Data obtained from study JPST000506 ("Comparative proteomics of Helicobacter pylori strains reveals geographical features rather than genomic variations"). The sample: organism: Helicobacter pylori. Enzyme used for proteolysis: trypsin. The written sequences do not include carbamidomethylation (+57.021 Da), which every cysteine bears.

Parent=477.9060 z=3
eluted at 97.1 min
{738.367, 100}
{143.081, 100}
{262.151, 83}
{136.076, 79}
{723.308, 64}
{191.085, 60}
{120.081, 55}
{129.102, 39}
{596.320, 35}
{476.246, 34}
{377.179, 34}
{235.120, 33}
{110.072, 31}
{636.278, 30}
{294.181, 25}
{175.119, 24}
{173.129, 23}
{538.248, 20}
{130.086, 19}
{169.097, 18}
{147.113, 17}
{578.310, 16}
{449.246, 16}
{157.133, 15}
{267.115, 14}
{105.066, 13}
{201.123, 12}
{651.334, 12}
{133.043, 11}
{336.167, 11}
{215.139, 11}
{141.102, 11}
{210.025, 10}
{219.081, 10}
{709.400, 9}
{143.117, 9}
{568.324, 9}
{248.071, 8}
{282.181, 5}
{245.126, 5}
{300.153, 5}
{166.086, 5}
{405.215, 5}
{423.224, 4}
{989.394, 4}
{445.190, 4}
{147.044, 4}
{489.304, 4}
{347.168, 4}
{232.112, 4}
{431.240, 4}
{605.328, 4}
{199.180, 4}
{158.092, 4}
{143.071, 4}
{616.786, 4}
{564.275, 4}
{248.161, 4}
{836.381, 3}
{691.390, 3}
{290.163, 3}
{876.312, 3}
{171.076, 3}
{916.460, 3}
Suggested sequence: PHTLFISCVDSR, almost certain
Modified residues: only the fixed ones; Molecular formula: C62H98N18O19S; Mass error: -1.0 ppm; Matched intensity: 46%; Bonds covered: 10 of 11; Taxon: Helicobacter pylori; Neutral mass: 1430.696 Da
Interpreted peaks:
{738.367, 100} n/a
{143.081, 100} n/a
{262.151, 83} y2
{136.076, 79} n/a
{723.308, 64} y6
{191.085, 60} n/a
{120.081, 55} imm F
{129.102, 39} n/a
{596.320, 35} b5
{476.246, 34} y4
{377.179, 34} y3
{235.120, 33} b2
{110.072, 31} imm H
{636.278, 30} y5
{294.181, 25} n/a
{175.119, 24} y1
{173.129, 23} int IS-CO
{538.248, 20} n/a
{130.086, 19} n/a
{169.097, 18} n/a
{147.113, 17} n/a
{578.310, 16} b5-H2O
{449.246, 16} b4
{157.133, 15} n/a
{267.115, 14} n/a
{105.066, 13} n/a
{201.123, 12} int IS
{651.334, 12} n/a
{133.043, 11} imm C(cam)
{336.167, 11} b3
{215.139, 11} int TL
{141.102, 11} n/a
{210.025, 10} n/a
{219.081, 10} n/a
{709.400, 9} b6
{143.117, 9} n/a
{568.324, 9} a5
{248.071, 8} int SC
{282.181, 5} n/a
{245.126, 5} y2-NH3
{300.153, 5} n/a
{166.086, 5} n/a
{405.215, 5} n/a
{423.224, 4} n/a
{989.394, 4} n/a
{445.190, 4} n/a
{147.044, 4} n/a
{489.304, 4} n/a
{347.168, 4} n/a
{232.112, 4} n/a
{431.240, 4} b4-H2O
{605.328, 4} n/a
{199.180, 4} n/a
{158.092, 4} y1-NH3
{143.071, 4} n/a
{616.786, 4} n/a
{564.275, 4} n/a
{248.161, 4} n/a
{836.381, 3} n/a
{691.390, 3} b6-H2O
{290.163, 3} n/a
{876.312, 3} n/a
{171.076, 3} n/a
{916.460, 3} n/a